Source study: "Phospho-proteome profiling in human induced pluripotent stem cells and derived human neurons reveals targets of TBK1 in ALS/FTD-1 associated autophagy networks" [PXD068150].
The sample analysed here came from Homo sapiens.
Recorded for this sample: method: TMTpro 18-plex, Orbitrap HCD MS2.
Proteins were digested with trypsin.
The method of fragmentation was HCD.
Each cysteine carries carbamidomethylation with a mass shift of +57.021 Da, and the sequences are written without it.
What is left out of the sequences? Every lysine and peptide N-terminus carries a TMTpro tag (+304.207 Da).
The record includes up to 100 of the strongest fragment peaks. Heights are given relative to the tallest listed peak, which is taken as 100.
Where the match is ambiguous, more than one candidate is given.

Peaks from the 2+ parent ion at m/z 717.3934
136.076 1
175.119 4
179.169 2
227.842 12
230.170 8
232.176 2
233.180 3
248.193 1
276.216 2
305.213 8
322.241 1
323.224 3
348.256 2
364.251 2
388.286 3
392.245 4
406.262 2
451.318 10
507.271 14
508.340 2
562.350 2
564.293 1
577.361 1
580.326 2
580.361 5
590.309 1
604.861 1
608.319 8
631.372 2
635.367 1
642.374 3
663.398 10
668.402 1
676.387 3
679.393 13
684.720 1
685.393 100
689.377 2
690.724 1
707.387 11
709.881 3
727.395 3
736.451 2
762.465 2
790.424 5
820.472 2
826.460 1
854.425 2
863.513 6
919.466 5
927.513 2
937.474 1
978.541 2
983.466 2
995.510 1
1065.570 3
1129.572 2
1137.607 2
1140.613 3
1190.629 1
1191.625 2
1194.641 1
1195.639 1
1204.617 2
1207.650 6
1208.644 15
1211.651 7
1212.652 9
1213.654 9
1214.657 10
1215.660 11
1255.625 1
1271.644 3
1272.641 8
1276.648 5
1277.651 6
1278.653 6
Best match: SDTVM(ox)EK
Confidence in the match: 99%
Lower-ranked matches: none found
PTMs: oxidation on M5 | Calculated mass: 1432.7729 Da | Error: -0.4 ppm | Share of listed intensity explained: 55% | Cleavages seen: 6 of 6 | Taxon: Homo sapiens | Observed mass: 1432.772 Da
Ion assignments:
m/z 685.393: parent-CH4SO++
m/z 507.271: b2+
m/z 679.393: a4+
m/z 707.387: b4+
m/z 663.398: y3-CH4SO+
m/z 451.318: y1+
m/z 305.213: tag ion
m/z 608.319: b3+
m/z 863.513: y5-CH4SO+
m/z 580.361: y2+
m/z 919.466: b6-CH4SO+
m/z 790.424: b5-CH4SO+
m/z 392.245: b1+
m/z 727.395: y3+
m/z 927.513: y5+
m/z 364.251: a1+
m/z 854.425: b5+
m/z 983.466: b6+
m/z 978.541: y6-CH4SO+
m/z 762.465: y4-CH4SO+
m/z 580.326: a3+
m/z 689.377: b4-H2O+
m/z 562.350: y2-H2O+
m/z 590.309: b3-H2O+
m/z 826.460: y4+